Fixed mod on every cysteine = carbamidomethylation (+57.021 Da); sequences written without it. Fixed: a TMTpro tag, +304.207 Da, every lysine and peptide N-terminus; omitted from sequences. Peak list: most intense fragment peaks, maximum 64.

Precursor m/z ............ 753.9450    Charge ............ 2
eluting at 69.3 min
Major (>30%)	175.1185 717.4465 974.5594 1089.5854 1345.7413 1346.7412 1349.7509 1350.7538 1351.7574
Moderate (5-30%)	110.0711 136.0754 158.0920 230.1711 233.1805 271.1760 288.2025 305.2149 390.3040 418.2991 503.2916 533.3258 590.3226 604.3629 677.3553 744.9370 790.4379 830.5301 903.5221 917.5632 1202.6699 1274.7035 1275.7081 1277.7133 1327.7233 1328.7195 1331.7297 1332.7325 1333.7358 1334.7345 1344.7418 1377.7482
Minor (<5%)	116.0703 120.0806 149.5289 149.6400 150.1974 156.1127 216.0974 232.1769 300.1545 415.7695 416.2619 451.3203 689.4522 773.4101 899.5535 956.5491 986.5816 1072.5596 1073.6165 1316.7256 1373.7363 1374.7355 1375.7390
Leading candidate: IDALLSSSQIR - very strong
Modified residues: only the fixed ones
Calculated mass: 1505.8738 Da
Explained intensity: 43%
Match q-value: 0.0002
Source protein: Spermatogenesis-defective protein 39 homolog (VIPAS39, Q9H9C1)
Location: 480-490
Protein's organism: Homo sapiens
Labelled peaks: 158.0920 is y1-NH3, 175.1185 is y1, 216.0974 is int SQ, 271.1760 is y2-NH3, 288.2025 is y2, 300.1545 is int DAL, 305.2149 is whole tag, 390.3040 is a1, 416.2619 is y3, 418.2991 is b1, 503.2916 is y4, 533.3258 is b2, 590.3226 is y5, 604.3629 is b3, 677.3553 is y6, 689.4522 is a4, 717.4465 is b4, 744.9370 is precursor-H2O++, 773.4101 is y7-NH3, 790.4379 is y7, 830.5301 is b5, 899.5535 is b6-H2O, 903.5221 is y8, 917.5632 is b6, 956.5491 is y9-H2O, 974.5594 is y9, 986.5816 is b7-H2O, 1072.5596 is y10-NH3, 1073.6165 is b8-H2O, 1089.5854 is y10, 1202.6699 is b9-NH3

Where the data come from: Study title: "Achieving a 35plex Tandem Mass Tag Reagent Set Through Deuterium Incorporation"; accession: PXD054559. Derived from Homo sapiens. Digestion of the proteins employed trypsin. Fragmentation = HCD.